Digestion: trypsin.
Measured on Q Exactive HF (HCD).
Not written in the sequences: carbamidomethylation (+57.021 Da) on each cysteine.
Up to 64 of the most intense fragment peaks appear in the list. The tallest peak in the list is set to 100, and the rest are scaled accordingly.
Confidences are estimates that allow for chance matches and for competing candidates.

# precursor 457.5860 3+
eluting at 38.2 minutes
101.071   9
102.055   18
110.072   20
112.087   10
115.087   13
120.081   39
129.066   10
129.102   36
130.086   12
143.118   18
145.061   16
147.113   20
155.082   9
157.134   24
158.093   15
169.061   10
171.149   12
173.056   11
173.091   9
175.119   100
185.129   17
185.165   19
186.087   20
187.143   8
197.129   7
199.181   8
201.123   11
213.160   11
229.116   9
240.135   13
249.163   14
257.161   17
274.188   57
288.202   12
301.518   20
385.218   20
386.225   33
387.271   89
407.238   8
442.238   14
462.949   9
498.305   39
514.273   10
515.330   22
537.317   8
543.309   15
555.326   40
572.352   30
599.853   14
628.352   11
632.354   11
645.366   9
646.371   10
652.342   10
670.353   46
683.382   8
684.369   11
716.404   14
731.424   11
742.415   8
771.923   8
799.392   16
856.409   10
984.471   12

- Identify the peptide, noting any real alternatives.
  DGLRLDEGQIVR
Assignment confidence: confident
Competing matches: none

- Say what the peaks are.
  101.071: imm. Q; 102.055: imm. E; 112.087: imm. R-NH3; 145.061: a2; 158.093: y1-NH3; 173.056: b2; 175.119: y1; 185.165: int. IV-CO; 186.087: int. GQ; 201.123: int. LD-CO; 213.160: int. IV; 229.116: int. LD; 257.161: y2-NH3; 274.188: y2; 385.218: int. RLD; 387.271: y3; 442.238: b4; 498.305: y4-NH3; 515.330: y4; 537.317: b5-H2O; 543.309: y9 2+; 555.326: b5; 572.352: y5; 599.853: y10 2+; 652.342: b6-H2O; 670.353: b6; 683.382: y6-H2O; 684.369: y6-NH3; 799.392: b7; 856.409: b8; 984.471: b9

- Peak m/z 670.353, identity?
  m/z 670.353 is b6: the first 6 residues (DGLRLD), charge 1+.

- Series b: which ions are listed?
  b2, b4, b5, b6, b7, b8 and b9.

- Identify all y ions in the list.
  y1, y2, y3, y4, y5, y9 and y10.

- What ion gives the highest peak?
  For m/z 175.119, the assignment is y1: the last residue (R), charge 1+.